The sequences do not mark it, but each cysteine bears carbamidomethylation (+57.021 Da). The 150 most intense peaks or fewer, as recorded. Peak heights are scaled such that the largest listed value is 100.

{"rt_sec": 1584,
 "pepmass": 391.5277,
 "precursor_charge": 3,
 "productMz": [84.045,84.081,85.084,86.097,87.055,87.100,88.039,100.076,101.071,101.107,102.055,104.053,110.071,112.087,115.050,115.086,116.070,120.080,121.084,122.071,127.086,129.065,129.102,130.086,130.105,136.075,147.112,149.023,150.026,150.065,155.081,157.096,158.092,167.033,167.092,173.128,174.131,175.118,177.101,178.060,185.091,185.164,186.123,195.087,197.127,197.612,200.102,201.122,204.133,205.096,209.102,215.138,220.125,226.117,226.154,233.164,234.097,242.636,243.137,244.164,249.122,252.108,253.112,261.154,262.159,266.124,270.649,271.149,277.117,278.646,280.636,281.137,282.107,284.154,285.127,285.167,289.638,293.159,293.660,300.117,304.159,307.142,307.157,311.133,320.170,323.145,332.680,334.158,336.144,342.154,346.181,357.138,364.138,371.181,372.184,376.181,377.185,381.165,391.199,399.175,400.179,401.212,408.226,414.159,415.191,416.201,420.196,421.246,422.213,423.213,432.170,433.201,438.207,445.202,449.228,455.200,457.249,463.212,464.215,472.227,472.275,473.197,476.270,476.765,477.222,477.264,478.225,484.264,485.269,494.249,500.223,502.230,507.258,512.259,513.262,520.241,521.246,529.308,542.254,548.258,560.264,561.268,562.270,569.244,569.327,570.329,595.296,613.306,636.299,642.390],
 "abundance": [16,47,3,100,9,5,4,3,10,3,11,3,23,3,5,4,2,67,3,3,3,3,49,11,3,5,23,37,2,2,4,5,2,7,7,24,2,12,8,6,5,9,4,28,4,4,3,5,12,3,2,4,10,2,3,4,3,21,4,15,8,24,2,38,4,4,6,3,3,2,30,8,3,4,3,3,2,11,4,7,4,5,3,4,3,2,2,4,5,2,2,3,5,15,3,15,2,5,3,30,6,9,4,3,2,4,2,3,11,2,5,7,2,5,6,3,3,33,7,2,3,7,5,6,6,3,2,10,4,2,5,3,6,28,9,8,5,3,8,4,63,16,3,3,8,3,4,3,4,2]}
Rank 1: GHGFITPSDGGK [99%]
PTMs: none; Chemical formula: C51H77N15O17; Mass error: -0.8 ppm; Bonds covered: 10 of 11; Observed mass: 1171.561 Da
Peak identities:
86.097: Imm-L/I
120.080: Imm-F
560.264: y6
129.102: y1-H2O
84.081: Imm-K-NH3
261.154: y3
463.212: y5
399.175: b4
280.636: y6++
512.259: b5
195.087: b2
252.108: b3
147.112: y1
110.071: Imm-H
561.268: y6 isotope
376.181: y4
371.181: a4
204.133: y2
130.086: y1-NH3
484.264: a5
87.055: internal GG-CO
513.262: b5 isotope
177.101: internal GF-CO
542.254: y6-H2O
281.137: y6++ isotope
167.092: a2
300.117: internal PSD
464.215: y5 isotope
400.179: b4 isotope
157.096: internal PS-CO
445.202: y5-H2O
381.165: b4-H2O
87.100: Imm-L/I isotope
185.091: internal PS
115.050: internal GG
197.127: internal IT-H2O
186.123: y2-H2O
262.159: y3 isotope
88.039: Imm-D
215.138: internal IT
595.296: b6-H2O
485.269: a5 isotope
307.157: b6++
357.138: internal PSDG
130.105: y1-H2O isotope
121.084: Imm-F isotope
101.107: Imm-K
282.107: internal PSD-H2O
372.184: a4 isotope
613.306: b6
414.159: internal PSDGG
562.270: y6 2nd isotope
205.096: internal GF
85.084: Imm-K-NH3 isotope
234.097: b3-H2O
377.185: y4 isotope
253.112: b3 isotope
494.249: b5-H2O
342.154: internal HGF

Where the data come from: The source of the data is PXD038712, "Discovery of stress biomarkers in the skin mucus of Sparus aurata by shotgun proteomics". Origin (species): Sparus aurata. Recorded for this sample: material: skin mucus; treatment: hypoxia. Enzymatic digestion was performed using trypsin. Data acquired on Q Exactive.